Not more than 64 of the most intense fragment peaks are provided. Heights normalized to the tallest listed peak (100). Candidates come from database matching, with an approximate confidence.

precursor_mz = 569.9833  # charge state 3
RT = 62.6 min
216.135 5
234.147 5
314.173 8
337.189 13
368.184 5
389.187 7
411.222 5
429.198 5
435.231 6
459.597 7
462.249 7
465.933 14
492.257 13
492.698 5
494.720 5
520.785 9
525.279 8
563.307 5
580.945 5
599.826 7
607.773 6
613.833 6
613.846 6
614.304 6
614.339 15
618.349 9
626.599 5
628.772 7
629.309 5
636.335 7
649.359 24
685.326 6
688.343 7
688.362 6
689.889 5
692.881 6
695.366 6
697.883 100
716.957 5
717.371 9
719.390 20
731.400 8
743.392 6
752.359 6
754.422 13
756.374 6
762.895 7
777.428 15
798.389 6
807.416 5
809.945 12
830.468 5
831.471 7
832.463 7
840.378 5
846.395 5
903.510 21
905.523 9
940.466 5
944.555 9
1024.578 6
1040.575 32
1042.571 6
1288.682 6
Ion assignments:
234.147,y2 +SK
462.249,y4 +DL
618.349,y6 +GV
719.390,y7 +T
832.463,y8 +L
903.510,y9 +A
1040.575,y10 +H
520.785,y10(2+)
613.846,y12(2+) +SV
649.359,y13(2+) +A
697.883,y14(2+) +P
754.422,y15(2+) +L
314.173,b3 +AEL
411.222,b4 +P
216.135,y2-18
809.945,y16-18(2+)
492.257,internal-PASVH
Peptide matches:
  AELPASVHALTGVDLSK (firm, 99%)
Modified residues: none; Formula: C75H126N20O25; Monoisotopic mass: 1706.9203 Da; Intensity explained: 48%; Bond coverage: 11 of 16; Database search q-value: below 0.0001; Specificity: one end was not made by the enzyme; Stretches of unproven order: A1-E2, S6-V7, G12-V13, D14-L15, S16-K17

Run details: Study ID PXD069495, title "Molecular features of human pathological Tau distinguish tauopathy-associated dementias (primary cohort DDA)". Sample source (organism): Homo sapiens. Experimental condition: material: cerebral cortex; clinical group: Alzheimer disease; extract: sarkosyl-insoluble fraction. Digested with trypsin. Spectrometer: timsTOF Pro.